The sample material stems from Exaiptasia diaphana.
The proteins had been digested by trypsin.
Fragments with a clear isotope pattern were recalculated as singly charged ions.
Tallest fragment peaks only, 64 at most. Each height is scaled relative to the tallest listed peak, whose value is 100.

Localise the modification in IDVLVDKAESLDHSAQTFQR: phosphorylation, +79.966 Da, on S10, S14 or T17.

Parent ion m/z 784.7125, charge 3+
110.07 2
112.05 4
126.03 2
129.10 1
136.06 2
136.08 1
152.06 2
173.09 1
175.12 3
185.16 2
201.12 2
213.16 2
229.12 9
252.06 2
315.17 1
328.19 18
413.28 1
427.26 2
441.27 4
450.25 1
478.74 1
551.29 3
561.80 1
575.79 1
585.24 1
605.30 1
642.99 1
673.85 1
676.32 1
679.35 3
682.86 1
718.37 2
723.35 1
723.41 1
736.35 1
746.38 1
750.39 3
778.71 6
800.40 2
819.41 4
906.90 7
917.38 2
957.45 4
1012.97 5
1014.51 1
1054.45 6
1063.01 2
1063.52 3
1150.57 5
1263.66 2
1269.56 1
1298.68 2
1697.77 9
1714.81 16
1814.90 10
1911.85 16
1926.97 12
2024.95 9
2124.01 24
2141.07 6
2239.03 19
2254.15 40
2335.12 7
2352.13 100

Checked against y4 at 551.29, y5 at 679.35 and y6 at 750.39: S14 fits, no fit for T17. The ion evidence from y7 at 917.38, y8 at 1054.45 and b12 at 1298.68 matches a modified S14 and not a modification on S10. The modification is located at S14, i.e. IDVLVDKAESLDHS[Phospho]AQTFQR.

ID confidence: 99%
Ions assigned: {"2352.13": "p", "2124.01": "y18", "2239.03": "y19", "328.19": "b3", "1911.85": "y16", "1714.81": "y15-H3PO4", "1926.97": "y17-H3PO4", "2024.95": "y17", "229.12": "b2", "1697.77": "y14", "906.90": "y15 2+", "2141.07": "y19-H3PO4", "1054.45": "y8", "778.71": "p-H2O 3+", "1012.97": "y17 2+", "441.27": "b4", "819.41": "y7-H3PO4", "551.29": "y4", "750.39": "y6", "175.12": "y1", "679.35": "y5", "213.16": "VL internal", "110.07": "imm. H", "427.26": "DVLV internal", "917.38": "y7", "201.12": "a2", "800.40": "y14-H3PO4 2+", "1298.68": "b12", "185.16": "VL-CO internal", "718.37": "b13 2+", "413.28": "a4", "478.74": "y8-H3PO4 2+", "736.35": "y13-H3PO4 2+", "585.24": "y9 2+", "450.25": "y3", "315.17": "DKA internal"}